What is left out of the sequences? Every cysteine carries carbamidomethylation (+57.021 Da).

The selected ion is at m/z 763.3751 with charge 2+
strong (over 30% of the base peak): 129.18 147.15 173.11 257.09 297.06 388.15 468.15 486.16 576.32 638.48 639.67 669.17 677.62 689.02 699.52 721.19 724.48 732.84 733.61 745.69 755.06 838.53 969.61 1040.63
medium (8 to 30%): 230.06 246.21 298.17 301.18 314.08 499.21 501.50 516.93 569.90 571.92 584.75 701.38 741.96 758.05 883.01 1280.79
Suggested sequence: [+43.0058]-EGQQAMAEHLAAVK, probability 90%
Modifications: carbamylation on the N-terminus; Elemental formula: C63H104N20O22S; Precursor error: +0.1 ppm; Backbone bonds with an ion: 11 of 13; Protein match: Uncharacterized protein (BK022_20080, A0A1S1P2M0); Location: 24-37; Neutral mass: 1524.736 Da; Order not shown by the fragments: A7-E8
Peak labels: 129.18: y1-H2O, 147.15: y1, 173.11: b1, 230.06: b2, 246.21: y2, 388.15: y4, 468.15: b4-H2O, 486.16: b4, 501.50: y5, 569.90: b10 2+, 584.75: y11 2+, 638.48: y6, 677.62: y13 2+, 838.53: y8, 969.61: y9, 1040.63: y10, 1280.79: b12

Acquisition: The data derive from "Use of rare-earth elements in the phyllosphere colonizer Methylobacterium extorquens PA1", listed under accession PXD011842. The sample analysed here came from Methylorubrum extorquens PA1. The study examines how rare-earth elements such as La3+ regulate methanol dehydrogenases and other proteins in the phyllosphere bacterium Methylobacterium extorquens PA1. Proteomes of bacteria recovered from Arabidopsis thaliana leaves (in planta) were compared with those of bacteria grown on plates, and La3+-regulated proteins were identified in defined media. Recorded for this sample: strain: PA1; material: bacterial cells; setting: in planta (Arabidopsis thaliana phyllosphere). The proteins underwent trypsin digestion. Instrument and fragmentation method: Orbitrap Fusion, HCD. The fragment scans are low resolution (about ±0.5 m/z).